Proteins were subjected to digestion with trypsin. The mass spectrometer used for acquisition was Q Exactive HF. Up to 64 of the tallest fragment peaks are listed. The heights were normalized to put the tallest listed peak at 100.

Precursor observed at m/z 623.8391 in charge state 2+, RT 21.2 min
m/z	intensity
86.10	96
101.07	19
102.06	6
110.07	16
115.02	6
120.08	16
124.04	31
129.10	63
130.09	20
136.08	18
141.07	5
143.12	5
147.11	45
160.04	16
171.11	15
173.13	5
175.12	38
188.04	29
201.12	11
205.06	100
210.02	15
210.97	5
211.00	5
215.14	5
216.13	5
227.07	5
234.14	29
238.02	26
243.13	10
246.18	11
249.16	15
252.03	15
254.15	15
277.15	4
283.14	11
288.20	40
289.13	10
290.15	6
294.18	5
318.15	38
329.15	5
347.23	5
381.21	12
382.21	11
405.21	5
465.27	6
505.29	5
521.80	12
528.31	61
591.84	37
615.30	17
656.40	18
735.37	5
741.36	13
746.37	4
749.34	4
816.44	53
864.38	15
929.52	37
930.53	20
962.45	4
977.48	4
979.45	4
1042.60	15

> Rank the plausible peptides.
GM[+15.9949]ILC[+57.0215]KPGQVK
Posterior probability: 99%
Runners-up: none close

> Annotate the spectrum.
147.11 -> y1, 246.18 -> y2, 528.31 -> y5, 656.40 -> y6, 816.44 -> y7, 929.52 -> y8, 465.27 -> y8^2+, 1042.60 -> y9, 521.80 -> y9^2+, 205.06 -> b2, 318.15 -> b3, 129.10 -> y1-H2O, 130.09 -> y1-NH3, 141.07 -> b2-CH4SO, 254.15 -> b3-CH4SO, 290.15 -> a3, 591.84 -> precursor-CH4SO^2+, 283.14 -> int(PGQ), 289.13 -> int(C[+57.0215]K), 382.21 -> int(PGQV), 86.10 -> imm. L/I, 101.07 -> imm. Q

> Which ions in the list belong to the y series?
y1, y2, y5, y6, y7, y8 and y9.

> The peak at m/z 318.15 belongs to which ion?
For m/z 318.15, the assignment is b3: the first 3 residues (GMI), charge 1+.